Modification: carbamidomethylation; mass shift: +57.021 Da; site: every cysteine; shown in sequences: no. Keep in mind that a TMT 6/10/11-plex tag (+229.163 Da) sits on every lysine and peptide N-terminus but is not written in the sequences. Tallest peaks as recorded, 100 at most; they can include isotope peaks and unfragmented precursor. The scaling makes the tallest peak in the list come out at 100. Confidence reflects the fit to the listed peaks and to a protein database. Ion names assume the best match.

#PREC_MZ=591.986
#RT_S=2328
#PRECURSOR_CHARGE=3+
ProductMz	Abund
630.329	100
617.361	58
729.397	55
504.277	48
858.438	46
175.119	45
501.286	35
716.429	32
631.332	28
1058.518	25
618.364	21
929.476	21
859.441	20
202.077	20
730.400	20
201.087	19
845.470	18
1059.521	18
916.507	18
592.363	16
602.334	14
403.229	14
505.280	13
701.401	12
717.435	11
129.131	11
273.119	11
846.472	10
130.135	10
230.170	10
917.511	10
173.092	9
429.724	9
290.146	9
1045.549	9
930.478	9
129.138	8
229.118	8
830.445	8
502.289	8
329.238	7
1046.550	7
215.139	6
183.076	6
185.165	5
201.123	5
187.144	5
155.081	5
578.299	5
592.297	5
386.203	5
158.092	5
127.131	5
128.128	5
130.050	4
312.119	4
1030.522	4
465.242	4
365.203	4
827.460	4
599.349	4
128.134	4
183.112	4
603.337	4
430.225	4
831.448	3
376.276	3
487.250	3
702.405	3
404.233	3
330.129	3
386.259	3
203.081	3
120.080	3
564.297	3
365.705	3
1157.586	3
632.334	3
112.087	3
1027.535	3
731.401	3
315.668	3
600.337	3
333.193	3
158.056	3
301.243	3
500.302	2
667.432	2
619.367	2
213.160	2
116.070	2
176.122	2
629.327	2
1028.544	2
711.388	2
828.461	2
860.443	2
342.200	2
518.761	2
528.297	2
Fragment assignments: 175.119 y1 +R, 290.146 y2 +D, 403.229 y3 +L, 504.277 y4 +T, 617.361 y5 +L, 716.429 y6 +V, 845.470 y7 +E, 916.507 y8 +A, 1045.549 y9 +E, 329.238 b1 +V, 386.259 b2 +G, 501.286 b3 +D, 630.329 b4 +E, 729.397 b5 +V, 858.438 b6 +E, 929.476 b7 +A, 1058.518 b8 +E, 1157.586 b9 +V, 158.092 y1-17, 273.119 y2-17, 386.203 y3-17, 487.250 y4-17, 599.349 y5-18, 600.337 y5-17, 827.460 y7-18, 1027.535 y9-18, 564.297 y10-17^2, 711.388 b5-18, 301.243 a1, 602.334 a4, 701.401 a5, 830.445 a6, 1030.522 a8, 173.092 int. EA-28, 183.076 int. EA-18, 185.165 int. VL-28, 187.144 int. LT-28, 201.087 int. EA, 201.123 int. EV-28, 213.160 int. VL, 215.139 int. LT, 229.118 int. EV, 312.119 int. EAE-18, 330.129 int. EAE, 342.200 int. EVL, 112.087 immonium R-17, 230.170 intact tag, 127.131 tag reporter, 128.128 tag reporter, 128.134 tag reporter, 129.131 tag reporter, 129.138 tag reporter, 130.135 tag reporter, 176.122 y1 isotope, 404.233 y3 isotope, 502.289 b3 isotope, 505.280 y4 isotope, 603.337 a4 isotope, 618.364 y5 isotope, 619.367 y5 2nd isotope, 631.332 b4 isotope, 632.334 b4 2nd isotope, 702.405 a5 isotope, 717.435 y6 isotope, 730.400 b5 isotope, 731.401 b5 2nd isotope, 828.461 y7-18 isotope, 831.448 a6 isotope, 846.472 y7 isotope, 859.441 b6 isotope, 860.443 b6 2nd isotope, 917.511 y8 isotope, 930.478 b7 isotope, 1028.544 y9-18 isotope, 1046.550 y9 isotope, 1059.521 b8 isotope
Candidate peptides:
#1 VGDEVEAEVLTLDR (confidence 99%)
Modified residues: only the fixed ones
Formula: C73[13C]4H129N18[15N]O28
Calculated monoisotopic mass: 1772.9359 Da
Matched intensity: 89%
Backbone bonds with an ion: 13 of 13
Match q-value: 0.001
Measured neutral mass: 1772.936 Da

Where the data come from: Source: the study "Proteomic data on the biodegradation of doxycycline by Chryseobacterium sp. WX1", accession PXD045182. Sample organism: Chryseobacterium sp. P567. Sample details: strain: WX1; material: cells; time: 24 h; medium: doxycycline degradation medium. Digestion of the proteins employed trypsin. Spectra from Orbitrap Exploris 480, fragmentation method HCD.